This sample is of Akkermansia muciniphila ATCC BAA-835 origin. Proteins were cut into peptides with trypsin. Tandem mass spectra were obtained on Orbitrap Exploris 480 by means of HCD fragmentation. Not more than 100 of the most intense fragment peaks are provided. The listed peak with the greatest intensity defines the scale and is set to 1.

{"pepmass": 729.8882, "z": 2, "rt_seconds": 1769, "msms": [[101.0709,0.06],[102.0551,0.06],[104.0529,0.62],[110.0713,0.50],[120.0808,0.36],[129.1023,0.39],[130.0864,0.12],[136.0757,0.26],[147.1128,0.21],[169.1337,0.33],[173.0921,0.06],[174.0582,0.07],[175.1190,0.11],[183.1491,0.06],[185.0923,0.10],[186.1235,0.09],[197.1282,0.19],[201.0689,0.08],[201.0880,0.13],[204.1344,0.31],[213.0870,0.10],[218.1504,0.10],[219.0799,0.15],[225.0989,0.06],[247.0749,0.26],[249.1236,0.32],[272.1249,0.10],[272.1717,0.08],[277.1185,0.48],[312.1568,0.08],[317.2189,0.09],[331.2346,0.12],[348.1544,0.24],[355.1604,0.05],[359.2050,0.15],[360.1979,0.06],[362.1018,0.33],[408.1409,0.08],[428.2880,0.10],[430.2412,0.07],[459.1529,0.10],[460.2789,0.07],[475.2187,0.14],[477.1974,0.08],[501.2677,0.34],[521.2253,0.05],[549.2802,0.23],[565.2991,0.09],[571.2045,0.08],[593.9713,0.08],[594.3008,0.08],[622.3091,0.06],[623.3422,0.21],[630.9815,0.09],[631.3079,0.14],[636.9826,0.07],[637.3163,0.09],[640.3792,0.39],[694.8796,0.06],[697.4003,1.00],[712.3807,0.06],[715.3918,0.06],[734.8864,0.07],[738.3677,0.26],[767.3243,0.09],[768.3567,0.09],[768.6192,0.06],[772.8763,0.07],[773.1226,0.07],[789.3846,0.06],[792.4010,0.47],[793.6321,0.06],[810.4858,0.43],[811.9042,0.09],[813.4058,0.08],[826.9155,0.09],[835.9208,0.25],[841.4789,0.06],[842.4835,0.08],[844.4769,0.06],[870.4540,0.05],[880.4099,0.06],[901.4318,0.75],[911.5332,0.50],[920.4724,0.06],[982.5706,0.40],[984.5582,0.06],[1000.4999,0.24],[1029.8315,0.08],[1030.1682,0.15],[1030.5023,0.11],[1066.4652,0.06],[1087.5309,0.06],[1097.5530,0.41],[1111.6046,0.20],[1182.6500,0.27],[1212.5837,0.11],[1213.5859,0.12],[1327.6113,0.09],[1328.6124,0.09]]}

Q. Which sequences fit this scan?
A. FEAEATLGPLASPR, probability 99%

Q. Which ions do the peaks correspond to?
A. y7 (697.40), y9 (911.53), b2 (277.12), y8 (810.49), y10 (982.57), y6 (640.38), F immonium (120.08), a2 (249.12), y12 (1182.65), b3 (348.15), y11 (1111.60), y3 (359.21), y1 (175.12), AEA internal (272.12), b4 (477.20), y2 (272.17), y4 (430.24), E immonium (102.06)
Apparently also in the isolation window: MDDPVYDYELAK, charge 2, m/z 729.83; its peaks: y1 (147.11), y2 (218.15), b2 (247.07), y3 (331.23), b3 (362.10), b4 (459.15), y4 (460.28), y5 (623.34), y6 (738.37), y7 (901.43), y8 (1000.50), y9 (1097.55), y10 (1212.58), y11 (1327.61)